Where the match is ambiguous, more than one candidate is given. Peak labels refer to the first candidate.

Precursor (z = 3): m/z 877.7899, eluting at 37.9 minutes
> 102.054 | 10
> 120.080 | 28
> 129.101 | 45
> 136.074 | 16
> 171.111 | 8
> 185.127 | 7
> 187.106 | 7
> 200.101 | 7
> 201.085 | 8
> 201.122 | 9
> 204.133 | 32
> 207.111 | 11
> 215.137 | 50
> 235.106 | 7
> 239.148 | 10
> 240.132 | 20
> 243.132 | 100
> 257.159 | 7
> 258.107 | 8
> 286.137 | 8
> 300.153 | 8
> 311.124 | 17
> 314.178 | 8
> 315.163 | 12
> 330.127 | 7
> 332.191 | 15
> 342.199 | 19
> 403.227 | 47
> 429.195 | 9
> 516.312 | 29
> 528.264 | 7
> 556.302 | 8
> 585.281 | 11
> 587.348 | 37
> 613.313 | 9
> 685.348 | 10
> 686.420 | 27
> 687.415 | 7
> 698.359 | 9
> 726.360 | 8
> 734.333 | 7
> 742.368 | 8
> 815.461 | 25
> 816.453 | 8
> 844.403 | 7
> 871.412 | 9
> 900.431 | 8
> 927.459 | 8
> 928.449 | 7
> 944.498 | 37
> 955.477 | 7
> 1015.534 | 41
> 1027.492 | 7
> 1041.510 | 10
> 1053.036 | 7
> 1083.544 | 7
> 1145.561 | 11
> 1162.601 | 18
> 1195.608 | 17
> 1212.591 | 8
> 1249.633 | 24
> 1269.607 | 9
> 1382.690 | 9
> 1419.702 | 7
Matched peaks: 204.133 y2 +KG, 332.191 y3 +Q, 403.227 y4 +A, 516.312 y5 +L, 587.348 y6 +A, 686.420 y7 +V, 815.461 y8 +E, 944.498 y9 +E, 1015.534 y10 +A, 1162.601 y11 +F, 1249.633 y12 +S, 1145.561 y22++, 243.132 b2 +LE, 342.199 b3 +V, 528.264 b5 +GE, 585.281 b6 +G, 698.359 b7 +I, 1083.544 b10 +EKQ, 1212.591 b11 +E, 1269.607 b12 +G, 1382.690 b13 +L, 187.106 y2-NH3, 314.178 y3-H2O, 315.163 y3-NH3, 927.459 y9-NH3, 726.360 b14-H2O++, 900.431 b17-NH3++, 215.137 a2, 171.111 internal GI, 185.127 internal AL, 200.101 internal AQ, 201.085 internal AE, 201.122 internal LS, 207.111 internal SF-CO, 235.106 internal SF, 257.159 internal KQ, 258.107 internal QE, 286.137 internal EVG, 300.153 internal EGI, 330.127 internal AEE, 429.195 internal EGIE, 102.054 immonium E, 120.080 immonium F
Match: LEVGEGIEKQEGLSFAEEVALAQKG
Posterior probability: 99%
PTMs: none; Molecular formula: C115H187N29O41; Matched intensity: 76%; Bonds covered: 19 of 24; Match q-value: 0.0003; Protein: Elongation factor Ts (tsf, Q9KPV3); Location: 256-280; Order not shown by the fragments: L1-E2, G4-E5, E8-Q10, K24-G25

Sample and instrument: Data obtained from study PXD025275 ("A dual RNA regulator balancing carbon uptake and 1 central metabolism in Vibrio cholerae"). The sample was sourced from Vibrio cholerae O1 biovar El Tor str. N16961. Conditions of this sample: material: cell lysate immunoprecipitate; genotype: wild type with empty vector control; treatment: anti-FLAG pull-down; medium: LB; time: mid-log phase. Protease: trypsin. Fragmentation by HCD; spectra measured on Q Exactive Plus.